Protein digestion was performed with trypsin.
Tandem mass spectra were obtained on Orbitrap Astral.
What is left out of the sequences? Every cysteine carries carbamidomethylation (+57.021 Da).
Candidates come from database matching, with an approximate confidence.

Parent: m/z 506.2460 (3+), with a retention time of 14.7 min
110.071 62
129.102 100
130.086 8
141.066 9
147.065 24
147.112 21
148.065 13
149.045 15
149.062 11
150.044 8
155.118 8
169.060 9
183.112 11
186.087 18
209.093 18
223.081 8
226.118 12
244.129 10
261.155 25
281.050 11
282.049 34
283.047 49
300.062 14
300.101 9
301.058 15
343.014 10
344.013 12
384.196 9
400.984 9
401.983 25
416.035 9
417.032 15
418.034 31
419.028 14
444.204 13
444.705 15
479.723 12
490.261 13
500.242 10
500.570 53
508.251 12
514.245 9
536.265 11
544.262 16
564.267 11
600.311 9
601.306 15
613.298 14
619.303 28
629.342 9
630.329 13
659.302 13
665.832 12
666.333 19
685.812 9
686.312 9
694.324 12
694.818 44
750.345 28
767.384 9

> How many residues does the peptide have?
It contains 13 residues.

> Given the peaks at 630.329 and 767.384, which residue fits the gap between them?
The spacing comes out at 137.055. That corresponds to histidine (H), residue mass 137.059.

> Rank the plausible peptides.
KAN[+0.9840]MLAHMETQNK
Match confidence: strong

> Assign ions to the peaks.
mz,ion
110.071,immonium H
129.102,y1-H2O
130.086,y1-NH3
147.112,y1
183.112,b2-NH3
244.129,y2-NH3
261.155,y2
384.196,b7++
444.204,y7++
444.705,y7++ 13C
479.723,y8++
490.261,y4
500.242,parent-H2O+++
500.570,parent-NH3+++
536.265,y9++
613.298,b6-NH3
619.303,y5
630.329,b6
659.302,y11++
685.812,b12++
686.312,b12++ 13C
694.818,y12++
750.345,y6
767.384,b7

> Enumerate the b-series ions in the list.
b6, b7 and b12.